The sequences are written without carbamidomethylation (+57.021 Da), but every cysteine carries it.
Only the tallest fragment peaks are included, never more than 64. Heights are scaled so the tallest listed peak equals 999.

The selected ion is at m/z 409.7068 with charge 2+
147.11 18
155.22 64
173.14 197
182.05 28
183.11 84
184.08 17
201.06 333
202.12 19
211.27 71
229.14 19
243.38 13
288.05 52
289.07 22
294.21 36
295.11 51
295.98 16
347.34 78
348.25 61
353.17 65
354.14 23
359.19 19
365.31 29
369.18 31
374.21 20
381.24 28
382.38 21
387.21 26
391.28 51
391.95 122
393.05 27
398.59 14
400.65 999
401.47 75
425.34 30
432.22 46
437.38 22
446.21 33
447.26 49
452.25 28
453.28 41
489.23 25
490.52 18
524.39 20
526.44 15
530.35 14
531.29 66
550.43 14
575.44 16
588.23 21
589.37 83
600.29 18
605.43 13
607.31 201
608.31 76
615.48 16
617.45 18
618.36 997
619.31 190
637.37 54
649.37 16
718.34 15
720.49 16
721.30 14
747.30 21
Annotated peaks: {"173.14": "a2", "182.05": "y1", "183.11": "b2-H2O", "201.06": "b2", "288.05": "b3", "295.11": "y2", "369.18": "b4-H2O", "374.21": "y6(2+)", "387.21": "b4", "400.65": "precursor-H2O(2+)", "432.22": "y3", "531.29": "y4", "618.36": "y5", "637.37": "b6", "747.30": "y6"}
Likeliest peptide: AESVHLY
Est. probability: 99%
Other candidates: n/a
Molecular formula: C37H55N9O12
Theoretical neutral mass: 817.3970 Da
Explained intensity: 61%
Bond coverage: 6 of 6
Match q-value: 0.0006
Protein match: Protein ImpD (MXAN_4809, Q1D303)
Species: Myxococcus xanthus
Residues whose order the peaks leave open: none

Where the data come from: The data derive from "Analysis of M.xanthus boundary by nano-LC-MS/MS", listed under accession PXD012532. The sample material stems from Myxococcus xanthus DK 1622. Conditions of this sample: strain: DK1622; material: colony cells from interaction zone; medium: CTT agar (1.5%); pairing: wild type with wild type (non-boundary); genotype: wild type. Cleavage enzyme: trypsin. Instrument = LTQ Orbitrap Velos; fragmentation = CID. MS2 resolution: low (0.5 m/z tolerance).